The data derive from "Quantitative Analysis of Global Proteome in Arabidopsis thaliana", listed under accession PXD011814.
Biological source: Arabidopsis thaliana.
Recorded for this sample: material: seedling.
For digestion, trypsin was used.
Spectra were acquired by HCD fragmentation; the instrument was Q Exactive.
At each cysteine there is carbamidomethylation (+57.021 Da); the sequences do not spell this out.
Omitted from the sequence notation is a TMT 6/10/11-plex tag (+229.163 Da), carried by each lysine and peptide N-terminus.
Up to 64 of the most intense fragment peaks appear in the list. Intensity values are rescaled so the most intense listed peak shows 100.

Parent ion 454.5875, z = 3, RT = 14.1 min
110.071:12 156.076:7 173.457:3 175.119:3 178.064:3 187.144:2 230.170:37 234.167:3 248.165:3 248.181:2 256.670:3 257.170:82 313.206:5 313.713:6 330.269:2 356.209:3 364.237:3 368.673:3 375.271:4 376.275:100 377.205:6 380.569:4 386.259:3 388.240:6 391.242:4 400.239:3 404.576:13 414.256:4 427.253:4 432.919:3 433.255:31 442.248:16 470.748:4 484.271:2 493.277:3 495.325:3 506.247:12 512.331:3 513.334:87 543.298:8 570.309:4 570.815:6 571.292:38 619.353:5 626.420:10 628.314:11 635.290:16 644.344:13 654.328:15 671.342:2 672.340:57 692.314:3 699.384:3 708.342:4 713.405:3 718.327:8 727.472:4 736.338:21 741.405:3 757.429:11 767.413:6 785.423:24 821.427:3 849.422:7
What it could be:
#1 M[Oxidation]EETLHK 0.99
Elemental formula: C53[13C]8H102N12[15N]2O18S
Monoisotopic mass: 1360.7426 Da
Mass error: -1.4 ppm
Matched intensity: 76%
Bond coverage: 6 of 6
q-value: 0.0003
Protein match: Chaperone protein ClpC1, chloroplastic (CLPC1, Q9FI56)
Location: 602-608
Species: Arabidopsis thaliana
Identified fragments: y1 (376.275), y2 (513.334), y2++ (257.170), y3 (626.420), y3++ (313.713), y4 (727.472), y4++ (364.237), y6++ (493.277), b1 (377.205), b2 (506.247), b3 (635.290), b4 (736.338), b5 (849.422), y2-H2O (495.325), y6-H2O++ (484.271), b2-CH4SO (442.248), b3-CH4SO (571.292), b4-CH4SO (672.340), b4-H2O (718.327), b5-CH4SO (785.423), a4 (708.342), a5 (821.427), precursor-CH4SO+++ (433.255), imm(H) (110.071), whole tag (230.170)